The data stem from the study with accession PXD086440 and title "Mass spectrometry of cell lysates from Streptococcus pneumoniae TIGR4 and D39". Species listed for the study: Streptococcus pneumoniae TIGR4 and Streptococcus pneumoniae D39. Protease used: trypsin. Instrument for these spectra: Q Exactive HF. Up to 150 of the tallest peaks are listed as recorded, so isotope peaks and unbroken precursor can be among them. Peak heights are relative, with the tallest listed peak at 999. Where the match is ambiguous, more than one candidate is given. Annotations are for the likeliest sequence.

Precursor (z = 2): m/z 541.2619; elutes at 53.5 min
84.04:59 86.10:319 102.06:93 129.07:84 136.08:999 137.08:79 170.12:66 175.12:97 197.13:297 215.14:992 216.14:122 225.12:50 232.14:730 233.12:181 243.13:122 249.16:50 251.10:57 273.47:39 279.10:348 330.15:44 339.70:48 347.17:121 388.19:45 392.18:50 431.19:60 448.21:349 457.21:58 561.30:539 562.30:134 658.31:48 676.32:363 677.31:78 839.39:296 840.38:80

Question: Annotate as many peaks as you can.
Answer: 136.08 [imm(Y)]; 215.14 [a2+]; 232.14 [y2+]; 561.30 [y5+]; 676.32 [y6+]; 448.21 [y4+]; 279.10 [internal YD]; 86.10 [imm(L/I)]; 839.39 [y7+]; 243.13 [b2+]; 216.14 [a2+ isotope]; 347.17 [y3+]; 175.12 [y1+]; 102.06 [a1+]; 137.08 [imm(Y) isotope]; 431.19 [y4-NH3+]; 84.04 [imm(E-H2O)]; 251.10 [internal YD-CO]; 392.18 [internal IYD]; 225.12 [b2-H2O+]; 658.31 [y6-H2O+]; 388.19 [b3-H2O+]; 330.15 [y6-NH3++]

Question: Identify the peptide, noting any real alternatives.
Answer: EIYDLTDGR (high)

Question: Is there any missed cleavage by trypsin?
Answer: No missed cleavages.